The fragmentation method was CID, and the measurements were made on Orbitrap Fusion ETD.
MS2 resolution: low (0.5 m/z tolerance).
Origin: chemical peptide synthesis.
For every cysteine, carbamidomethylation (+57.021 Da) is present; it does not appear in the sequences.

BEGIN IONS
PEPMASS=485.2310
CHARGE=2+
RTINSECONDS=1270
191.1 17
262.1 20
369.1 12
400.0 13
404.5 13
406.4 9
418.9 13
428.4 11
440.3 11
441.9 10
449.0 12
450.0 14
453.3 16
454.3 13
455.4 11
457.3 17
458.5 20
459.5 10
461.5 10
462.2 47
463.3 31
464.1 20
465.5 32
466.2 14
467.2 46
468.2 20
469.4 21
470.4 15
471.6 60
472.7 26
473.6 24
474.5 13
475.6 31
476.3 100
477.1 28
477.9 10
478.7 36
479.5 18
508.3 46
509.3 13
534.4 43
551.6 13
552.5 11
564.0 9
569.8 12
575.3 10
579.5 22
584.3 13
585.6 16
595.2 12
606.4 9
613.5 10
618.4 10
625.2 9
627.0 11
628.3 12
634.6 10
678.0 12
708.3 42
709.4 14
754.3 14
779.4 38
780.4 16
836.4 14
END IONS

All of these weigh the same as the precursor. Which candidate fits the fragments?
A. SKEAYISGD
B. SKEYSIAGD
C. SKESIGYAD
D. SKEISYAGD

B
Counting the matched b and y ions gives 8 for A, 12 for B, 5 for C and 10 for D.

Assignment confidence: 0.99
Labelled peaks:
191.1  y2
262.1  y3
441.9  y8^2
462.2  y5
476.3  p-H2O^2
508.3  b4
509.3  b4 13C
595.2  b5
625.2  y6
708.3  b6
709.4  b6 13C
754.3  y7
779.4  b7
780.4  b7 13C
836.4  b8